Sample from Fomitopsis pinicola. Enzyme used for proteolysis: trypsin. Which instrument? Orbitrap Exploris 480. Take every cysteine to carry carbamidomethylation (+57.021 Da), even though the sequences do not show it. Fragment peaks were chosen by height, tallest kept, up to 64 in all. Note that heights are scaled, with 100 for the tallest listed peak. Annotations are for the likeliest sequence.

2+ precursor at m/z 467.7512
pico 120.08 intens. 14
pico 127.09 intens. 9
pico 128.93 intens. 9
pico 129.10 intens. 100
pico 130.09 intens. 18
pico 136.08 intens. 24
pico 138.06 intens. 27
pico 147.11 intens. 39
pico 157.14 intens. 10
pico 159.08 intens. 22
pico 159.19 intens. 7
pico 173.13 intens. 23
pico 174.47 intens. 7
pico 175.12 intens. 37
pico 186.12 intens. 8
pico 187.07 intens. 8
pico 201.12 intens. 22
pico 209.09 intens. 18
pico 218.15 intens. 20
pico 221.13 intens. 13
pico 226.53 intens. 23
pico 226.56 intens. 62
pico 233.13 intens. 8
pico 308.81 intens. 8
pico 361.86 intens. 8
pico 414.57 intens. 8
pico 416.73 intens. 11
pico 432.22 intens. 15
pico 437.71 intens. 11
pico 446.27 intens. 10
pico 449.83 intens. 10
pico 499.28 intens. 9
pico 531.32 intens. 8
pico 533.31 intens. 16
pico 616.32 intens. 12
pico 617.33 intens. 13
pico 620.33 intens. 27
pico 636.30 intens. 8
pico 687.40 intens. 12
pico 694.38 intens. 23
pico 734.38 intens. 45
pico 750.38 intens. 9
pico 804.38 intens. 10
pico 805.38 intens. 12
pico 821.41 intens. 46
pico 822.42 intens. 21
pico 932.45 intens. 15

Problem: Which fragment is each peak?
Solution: 175.12 y1+ | 446.27 y4+ | 533.31 y5+ | 620.33 y6+ | 734.38 y7+ | 821.41 y8+ | 201.12 b2+ | 804.38 y8-NH3+ | 173.13 a2+

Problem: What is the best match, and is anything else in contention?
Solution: LSNSSGTLR
Confidence: 0.99

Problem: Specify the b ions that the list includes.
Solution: b2.

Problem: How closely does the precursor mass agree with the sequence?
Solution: From the calculated m/z, 467.7513, an error of -0.1 ppm follows.

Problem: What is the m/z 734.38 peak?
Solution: m/z 734.38 = y7+; the last 7 residues (NSSGTLR), charge 1+.